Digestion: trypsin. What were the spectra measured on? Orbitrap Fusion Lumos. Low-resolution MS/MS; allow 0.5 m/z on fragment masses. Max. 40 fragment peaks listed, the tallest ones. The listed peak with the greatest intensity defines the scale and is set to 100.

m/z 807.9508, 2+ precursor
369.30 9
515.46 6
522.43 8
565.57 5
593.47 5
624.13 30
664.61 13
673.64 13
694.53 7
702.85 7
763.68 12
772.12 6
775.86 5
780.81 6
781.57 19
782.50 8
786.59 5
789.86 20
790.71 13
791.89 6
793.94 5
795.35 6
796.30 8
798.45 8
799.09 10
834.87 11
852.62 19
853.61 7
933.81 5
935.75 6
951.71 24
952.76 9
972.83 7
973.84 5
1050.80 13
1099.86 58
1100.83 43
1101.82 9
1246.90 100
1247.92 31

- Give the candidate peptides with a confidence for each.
  1) LGVVPVVVASTAEM[Oxidation]AR [99%]

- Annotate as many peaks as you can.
  369.30 b4, 522.43 y4, 565.57 b6, 593.47 y5, 624.13 y12^2, 664.61 b7, 673.64 y13^2, 694.53 y6, 763.68 b8, 781.57 y7, 782.50 y7 iso1, 799.09 parent-18^2, 834.87 b9, 852.62 y8, 853.61 y8 iso1, 951.71 y9, 952.76 y9 iso1, 1050.80 y10, 1246.90 y12, 1247.92 y12 iso1

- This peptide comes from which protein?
  Cytochrome P450-dependent monooxygenase (B2XCI4), residues 87 to 102 (other genes whose proteins hold it: 2).

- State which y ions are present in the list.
  y4, y5, y6, y7, y8, y9, y10, y12 and y13.

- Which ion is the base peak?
  For m/z 1246.90, the assignment is y12: the last 12 residues (PVVVASTAEMAR), charge 1+.